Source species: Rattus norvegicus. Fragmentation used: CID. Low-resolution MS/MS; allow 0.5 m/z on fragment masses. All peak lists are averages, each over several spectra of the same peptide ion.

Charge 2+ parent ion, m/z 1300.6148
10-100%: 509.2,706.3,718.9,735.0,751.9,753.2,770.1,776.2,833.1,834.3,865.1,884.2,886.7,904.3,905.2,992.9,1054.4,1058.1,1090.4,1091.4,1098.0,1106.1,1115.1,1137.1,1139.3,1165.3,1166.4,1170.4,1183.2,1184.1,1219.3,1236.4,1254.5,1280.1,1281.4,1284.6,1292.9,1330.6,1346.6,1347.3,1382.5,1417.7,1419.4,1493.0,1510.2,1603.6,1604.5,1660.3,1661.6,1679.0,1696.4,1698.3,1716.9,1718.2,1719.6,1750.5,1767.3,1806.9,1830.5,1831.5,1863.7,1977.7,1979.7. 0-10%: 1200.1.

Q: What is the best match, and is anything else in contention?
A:
- ELENHFLGGGEAGAQGEAGGPLSSTSK	very strong

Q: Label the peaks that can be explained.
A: 509.2 y(5)+; 776.2 y(8)+; 833.1 y(9)+; 904.3 y(10)+; 1090.4 y(12)+; 1346.6 y(15)+; 1417.7 y(16)+; 1603.6 y(18)+; 1660.3 y(19)+; 1830.5 y(21)+; 1977.7 y(22)+; 1058.1 y(23)++; 1115.1 y(24)++; 770.1 b(6)+; 1054.4 b(10)+; 1183.2 b(11)+; 1254.5 b(12)+; 1382.5 b(14)+; 1696.4 b(17)+; 884.2 b(18)++; 1184.1 b(25)++; 1106.1 y(24)-H2O++; 753.2 b(6)-NH3+; 865.1 b(7)-H2O+; 1165.3 b(11)-H2O+; 1236.4 b(12)-H2O+; 1750.5 b(18)-NH3+; 1863.7 b(20)-H2O+; 905.2 y(10)+ isotope; 1091.4 y(12)+ isotope; 1604.5 y(18)+ isotope

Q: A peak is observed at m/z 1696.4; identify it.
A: Assignment for m/z 1696.4: b(17)+, i.e. the first 17 residues (ELENHFLGGGEAGAQGE), charge 1+.

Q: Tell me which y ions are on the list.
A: y5, y8, y9, y10, y12, y15, y16, y18, y19, y21, y22, y23 and y24.

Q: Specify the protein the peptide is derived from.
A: SH3 and multiple ankyrin repeat domains protein 2 (Shank2, Q9QX74), residues 777 to 803.